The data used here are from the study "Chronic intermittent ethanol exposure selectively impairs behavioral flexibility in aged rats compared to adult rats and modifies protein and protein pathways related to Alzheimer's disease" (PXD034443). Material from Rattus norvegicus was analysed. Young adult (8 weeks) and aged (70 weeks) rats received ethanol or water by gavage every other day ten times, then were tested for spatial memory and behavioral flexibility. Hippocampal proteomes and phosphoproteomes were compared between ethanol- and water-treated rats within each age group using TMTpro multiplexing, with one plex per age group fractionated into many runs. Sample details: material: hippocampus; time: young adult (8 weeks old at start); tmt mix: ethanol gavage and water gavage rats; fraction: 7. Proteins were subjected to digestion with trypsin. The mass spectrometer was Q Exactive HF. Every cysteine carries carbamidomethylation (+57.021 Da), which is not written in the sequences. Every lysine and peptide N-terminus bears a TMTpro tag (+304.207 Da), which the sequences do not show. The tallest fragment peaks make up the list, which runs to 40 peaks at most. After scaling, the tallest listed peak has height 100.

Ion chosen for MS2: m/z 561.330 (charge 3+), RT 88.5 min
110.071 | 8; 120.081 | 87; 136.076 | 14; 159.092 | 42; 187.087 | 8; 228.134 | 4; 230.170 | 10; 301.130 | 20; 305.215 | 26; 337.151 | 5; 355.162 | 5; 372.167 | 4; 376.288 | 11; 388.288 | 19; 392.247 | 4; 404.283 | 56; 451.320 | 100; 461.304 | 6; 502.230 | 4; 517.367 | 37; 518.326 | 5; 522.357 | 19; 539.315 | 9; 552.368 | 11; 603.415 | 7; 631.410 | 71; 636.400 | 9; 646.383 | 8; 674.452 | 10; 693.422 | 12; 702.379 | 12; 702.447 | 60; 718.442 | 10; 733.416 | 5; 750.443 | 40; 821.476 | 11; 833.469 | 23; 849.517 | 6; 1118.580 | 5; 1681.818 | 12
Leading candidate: VINAFDD[Dehydrated]GLK 65%; VINAFD[Dehydrated]DGLK 15%
Matched peaks (best match): Imm-F (120.081), int. IN (228.134), tag ion (305.215), a1 (376.288), b1 (404.283), y1 (451.320), b2 (517.367), a3 (603.415), b3 (631.410), a4 (674.452), b4 (702.447), y4 (718.442), y5 (833.469), b5 (849.517), b8 (1118.580)